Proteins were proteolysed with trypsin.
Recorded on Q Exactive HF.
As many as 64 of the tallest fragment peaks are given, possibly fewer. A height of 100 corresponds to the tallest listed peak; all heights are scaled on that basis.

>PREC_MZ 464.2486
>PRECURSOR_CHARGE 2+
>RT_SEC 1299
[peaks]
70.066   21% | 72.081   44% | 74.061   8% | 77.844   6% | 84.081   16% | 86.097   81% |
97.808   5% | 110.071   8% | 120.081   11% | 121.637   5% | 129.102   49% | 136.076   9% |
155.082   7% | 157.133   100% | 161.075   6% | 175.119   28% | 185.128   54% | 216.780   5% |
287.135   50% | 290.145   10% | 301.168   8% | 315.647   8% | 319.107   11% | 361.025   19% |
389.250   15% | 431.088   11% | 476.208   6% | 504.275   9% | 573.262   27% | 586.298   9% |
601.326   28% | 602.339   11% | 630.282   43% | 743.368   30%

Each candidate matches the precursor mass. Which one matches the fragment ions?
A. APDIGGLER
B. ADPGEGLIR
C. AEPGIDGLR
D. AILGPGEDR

Chosen: D (AILGPGEDR). Matching b and y ions: 1 for A, 1 for B, 1 for C and 9 for D.

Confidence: confident
Fragment ions: 157.133 = a2; 86.097 = immonium L/I; 185.128 = b2; 287.135 = y5++; 630.282 = y6; 743.368 = y7; 175.119 = y1; 573.262 = y5; 70.066 = immonium P; 290.145 = y2; 315.647 = y6++; 155.082 = int GP; 476.208 = y4